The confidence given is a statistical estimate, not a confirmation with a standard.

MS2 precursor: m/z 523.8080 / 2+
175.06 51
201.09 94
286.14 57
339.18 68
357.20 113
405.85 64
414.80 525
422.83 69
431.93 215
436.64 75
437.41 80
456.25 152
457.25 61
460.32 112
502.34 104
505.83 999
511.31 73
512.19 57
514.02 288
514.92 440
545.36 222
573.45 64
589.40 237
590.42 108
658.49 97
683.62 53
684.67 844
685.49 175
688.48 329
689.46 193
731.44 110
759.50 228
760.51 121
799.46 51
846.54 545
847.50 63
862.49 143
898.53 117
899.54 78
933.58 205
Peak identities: 201.09 -> b2, 414.80 -> y8-H2O(2+), 502.34 -> b5, 514.92 -> precursor-H2O(2+), 545.36 -> y5, 658.49 -> y6, 759.50 -> y7, 760.51 -> y7 isotope, 846.54 -> y8, 847.50 -> y8 isotope, 933.58 -> y9
Sequence: ISSTLIDGLK
Confidence in the match: 99%
Formula: C46H83N11O16 | Theoretical neutral mass: 1045.6019 Da | Explained intensity: 34% | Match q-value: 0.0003 | Protein: ATP-dependent RNA helicase (CD630_21060, Q188H5) | Residues: 9-18 | Organism: Clostridioides difficile | Measured neutral mass: 1045.601 Da | Stretches of unproven order: I6-K10

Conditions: The sample under study is from Clostridioides difficile 630. The study establishes 15N metabolic labeling for relative protein quantification in Clostridioides difficile 630Δerm. Cytosolic proteomes of cells grown in complex medium (BHI) and two minimal media (CDMM, CDCM), harvested in late exponential and early stationary phase in biological triplicates, were spiked with a 15N-labelled heavy standard and compared with label-free quantification (NSAF, LFQ). Cytosolic protein from sonicated cells, 14N sample mixed 1:1 with 15N heavy standard, SDS-PAGE with 10 gel slices, in-gel trypsin digestion, iRT peptides; nanoLC C18 80 min gradient, LTQ Orbitrap Velos Pro, top-20 DDA. Digest: trypsin. MS2 spectra: CID, acquired on LTQ Orbitrap Velos. Low-resolution MS/MS; allow 0.5 m/z on fragment masses.